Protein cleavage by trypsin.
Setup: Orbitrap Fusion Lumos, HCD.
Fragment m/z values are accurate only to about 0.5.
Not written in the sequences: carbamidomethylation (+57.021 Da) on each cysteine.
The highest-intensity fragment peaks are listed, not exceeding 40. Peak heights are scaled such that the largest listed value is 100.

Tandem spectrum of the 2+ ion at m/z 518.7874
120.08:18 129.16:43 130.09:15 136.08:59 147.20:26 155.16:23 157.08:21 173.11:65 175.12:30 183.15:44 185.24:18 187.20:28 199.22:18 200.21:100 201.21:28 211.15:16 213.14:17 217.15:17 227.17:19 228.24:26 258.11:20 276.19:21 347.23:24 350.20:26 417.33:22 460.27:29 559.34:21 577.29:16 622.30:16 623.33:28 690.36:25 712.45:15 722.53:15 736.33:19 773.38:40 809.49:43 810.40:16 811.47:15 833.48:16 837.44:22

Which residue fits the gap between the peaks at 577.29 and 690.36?
Measured gap 113.07 versus residue mass 113.08: a match to leucine or isoleucine (L/I).

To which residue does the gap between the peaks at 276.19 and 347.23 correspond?
The peaks are 71.04 apart, matching alanine (A) with residue mass 71.04.

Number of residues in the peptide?
9 residues.

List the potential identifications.
NLSYVLAEK
Conf.: 99%

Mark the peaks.
a2+ (200.21), imm Y (136.08), y7+ (809.49), y1-H2O+ (129.16), y4+ or b4-H2O+ (460.27), y1+ (147.20), b2+ (228.24), b6+ (690.36), y3+ (347.23), y2+ (276.19), y5+ or b5-H2O+ (559.34), y7+ isotope (810.40), b5+ (577.29), b2-NH3+ (211.15), y6+ (722.53)

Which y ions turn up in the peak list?
y1, y2, y3, y6 and y7.

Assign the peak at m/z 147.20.
The peak at m/z 147.20 is the ion y1+, which here means the last residue (K), charge 1+.

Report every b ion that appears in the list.
b2, b5 and b6.